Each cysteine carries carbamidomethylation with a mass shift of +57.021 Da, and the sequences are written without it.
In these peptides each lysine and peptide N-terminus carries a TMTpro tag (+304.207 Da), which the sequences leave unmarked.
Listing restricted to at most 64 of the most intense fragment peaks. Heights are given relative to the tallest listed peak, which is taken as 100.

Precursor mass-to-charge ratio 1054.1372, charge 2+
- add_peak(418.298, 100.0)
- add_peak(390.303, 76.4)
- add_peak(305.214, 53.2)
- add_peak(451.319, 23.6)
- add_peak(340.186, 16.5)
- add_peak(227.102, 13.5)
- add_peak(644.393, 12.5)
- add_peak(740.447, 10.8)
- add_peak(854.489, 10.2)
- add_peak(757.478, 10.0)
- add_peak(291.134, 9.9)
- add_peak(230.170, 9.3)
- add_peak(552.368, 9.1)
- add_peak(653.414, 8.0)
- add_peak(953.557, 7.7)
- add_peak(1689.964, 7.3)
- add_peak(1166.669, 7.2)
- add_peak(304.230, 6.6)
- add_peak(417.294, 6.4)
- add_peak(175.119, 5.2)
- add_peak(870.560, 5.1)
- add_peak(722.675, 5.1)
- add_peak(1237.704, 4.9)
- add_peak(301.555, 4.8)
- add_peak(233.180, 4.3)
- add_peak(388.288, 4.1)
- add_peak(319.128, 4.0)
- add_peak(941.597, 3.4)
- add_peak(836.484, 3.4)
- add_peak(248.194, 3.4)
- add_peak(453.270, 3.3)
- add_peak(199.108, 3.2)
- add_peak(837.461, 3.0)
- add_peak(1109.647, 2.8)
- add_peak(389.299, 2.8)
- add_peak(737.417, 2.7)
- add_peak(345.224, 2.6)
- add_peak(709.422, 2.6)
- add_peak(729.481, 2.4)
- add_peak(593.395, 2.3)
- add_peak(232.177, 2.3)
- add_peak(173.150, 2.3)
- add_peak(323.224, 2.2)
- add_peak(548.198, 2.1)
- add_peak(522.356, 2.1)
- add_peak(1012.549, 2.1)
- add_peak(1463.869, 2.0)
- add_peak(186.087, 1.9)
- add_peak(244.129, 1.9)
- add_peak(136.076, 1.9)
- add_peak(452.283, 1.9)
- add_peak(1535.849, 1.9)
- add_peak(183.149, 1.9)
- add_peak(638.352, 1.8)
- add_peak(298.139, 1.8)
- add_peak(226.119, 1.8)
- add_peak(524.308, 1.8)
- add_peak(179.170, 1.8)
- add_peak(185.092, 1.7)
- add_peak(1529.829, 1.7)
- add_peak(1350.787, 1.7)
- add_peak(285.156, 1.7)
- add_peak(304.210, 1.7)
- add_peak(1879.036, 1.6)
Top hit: IPELLAGGVVNSTTK [0.99]
PTMs: only the fixed ones | Matched intensity: 78% | Cleavages seen: 12 of 14 | Species: Rattus norvegicus | Measured neutral mass: 2106.260 Da | Order not shown by the fragments: P2-E3, G8-V9
Interpreted peaks: 451.32 = y1 +K; 552.37 = y2 +T; 653.41 = y3 +T; 740.45 = y4 +S; 854.49 = y5 +N; 953.56 = y6 +V; 1109.65 = y8 +GV; 1166.67 = y9 +G; 1237.70 = y10 +A; 1350.79 = y11 +L; 1463.87 = y12 +L; 1689.96 = y14 +PE; 418.30 = b1 +I; 644.39 = b3 +PE; 757.48 = b4 +L; 870.56 = b5 +L; 941.60 = b6 +A; 836.48 = y5-H2O; 837.46 = y5-NH3; 390.30 = a1; 729.48 = a4; 186.09 = int AGG; 199.11 = int PE-CO; 227.10 = int PE; 285.16 = int AGGV; 340.19 = int PEL; 453.27 = int PELL; 524.31 = int PELLA; 305.21 = whole tag

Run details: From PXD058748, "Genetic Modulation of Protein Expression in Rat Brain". Organism of origin: Rattus norvegicus. Conditions of this sample: material: whole brain. The peptides result from digestion with trypsin. Peptides were fragmented with HCD and the spectra were recorded on Orbitrap Fusion.